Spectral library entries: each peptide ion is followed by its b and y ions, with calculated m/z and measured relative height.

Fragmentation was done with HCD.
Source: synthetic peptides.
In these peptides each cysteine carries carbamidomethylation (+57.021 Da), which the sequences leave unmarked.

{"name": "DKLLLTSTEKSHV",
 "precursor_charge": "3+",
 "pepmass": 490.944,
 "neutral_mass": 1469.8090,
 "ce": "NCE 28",
 "mz": [118.09, 235.64, 244.13, 255.15, 300.16, 342.18, 342.72, 350.68, 357.21, 394.20, 444.72, 470.30, 501.27, 557.81, 565.33, 583.38, 599.31, 614.35, 677.37, 684.43, 700.36, 787.39, 888.44, 1001.53],
 "I": [0.120, 0.030, 0.300, 0.060, 0.020, 0.090, 0.040, 0.100, 0.200, 0.190, 0.300, 0.220, 0.470, 0.700, 0.020, 0.160, 0.150, 1.000, 0.140, 0.040, 0.160, 0.210, 0.230, 0.100],
 "label": ["y1", "y4++", "b2", "y2", "y5++", "y3", "b6++", "y6++", "b3", "y7++", "y8++", "b4", "y9++", "y10++", "b10++", "b5", "y5", "y11++", "b12++", "b6", "y6", "y7", "y8", "y9"]}

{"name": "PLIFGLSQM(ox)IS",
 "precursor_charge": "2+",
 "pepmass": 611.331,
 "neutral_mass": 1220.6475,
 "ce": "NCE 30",
 "mz": [106.05, 211.14, 219.13, 324.23, 366.17, 471.30, 494.23, 528.32, 581.26, 641.40, 728.43, 856.49, 898.43, 1003.53, 1116.61],
 "I": [0.090, 1.000, 0.400, 0.530, 0.350, 0.210, 0.050, 0.530, 0.160, 0.790, 0.150, 0.590, 0.050, 0.530, 0.040],
 "label": ["y1", "b2", "y2", "b3", "y3", "b4", "y4", "b5", "y5", "b6", "b7", "b8", "y8", "b9", "b10"]}

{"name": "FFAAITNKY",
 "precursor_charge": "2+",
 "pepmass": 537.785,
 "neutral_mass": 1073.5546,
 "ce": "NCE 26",
 "mz": [182.08, 295.14, 310.18, 319.68, 366.18, 390.72, 424.22, 437.22, 464.25, 525.27, 550.30, 638.35, 709.39, 780.43, 927.49],
 "I": [0.100, 1.000, 0.120, 0.020, 0.490, 0.020, 0.120, 0.210, 0.050, 0.340, 0.050, 0.250, 0.320, 0.940, 0.120],
 "label": ["y1", "b2", "y2", "y5++", "b3", "y7++", "y3", "b4", "y8++", "y4", "b5", "y5", "y6", "y7", "y8"]}

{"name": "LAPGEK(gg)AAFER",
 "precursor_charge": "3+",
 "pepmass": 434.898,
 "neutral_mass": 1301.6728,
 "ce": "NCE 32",
 "mz": [175.12, 185.13, 226.12, 261.64, 297.16, 304.16, 418.22, 451.23, 482.75, 511.26, 522.27, 559.78, 593.30, 595.30, 835.44, 964.48, 1021.51],
 "I": [0.200, 0.240, 0.060, 0.020, 0.020, 0.170, 0.040, 0.550, 0.050, 0.050, 0.520, 1.000, 0.440, 0.040, 0.110, 0.080, 0.240],
 "label": ["y1", "b2", "y3++", "y4++", "y5++", "y2", "y6++", "y3", "y7++", "y8++", "y4", "y9++", "y5", "y10++", "y6", "y7", "y8"]}

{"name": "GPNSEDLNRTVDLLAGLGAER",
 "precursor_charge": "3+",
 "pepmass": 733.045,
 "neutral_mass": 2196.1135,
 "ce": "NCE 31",
 "mz": [155.08, 175.12, 269.12, 304.16, 356.16, 375.20, 432.22, 485.20, 492.23, 542.75, 545.30, 592.29, 600.23, 602.33, 649.80, 673.36, 685.89, 706.34, 713.31, 742.91, 762.89, 786.45, 798.40, 799.45, 856.97, 899.53, 921.49, 965.01, 983.45, 1014.56, 1022.03, 1084.50, 1113.63, 1183.57, 1214.67, 1298.60, 1411.68],
 "I": [0.110, 0.100, 0.070, 0.020, 0.050, 0.040, 0.280, 0.040, 0.030, 0.050, 0.120, 0.030, 0.040, 0.770, 0.330, 1.000, 0.030, 0.130, 0.020, 0.100, 0.040, 0.330, 0.030, 0.190, 0.340, 0.200, 0.260, 0.410, 0.030, 0.280, 0.340, 0.020, 0.020, 0.030, 0.020, 0.060, 0.030],
 "label": ["b2", "y1", "b3", "y2", "b4", "y3", "y4", "b5", "b9++", "b10++", "y5", "b11++", "b6", "y6", "b12++", "y7", "y13++", "b13++", "b7", "y14++", "b14++", "y8", "b15++", "y15++", "y16++", "y9", "y17++", "y18++", "b9", "y10", "y19++", "b10", "y11", "b11", "y12", "b12", "b13"]}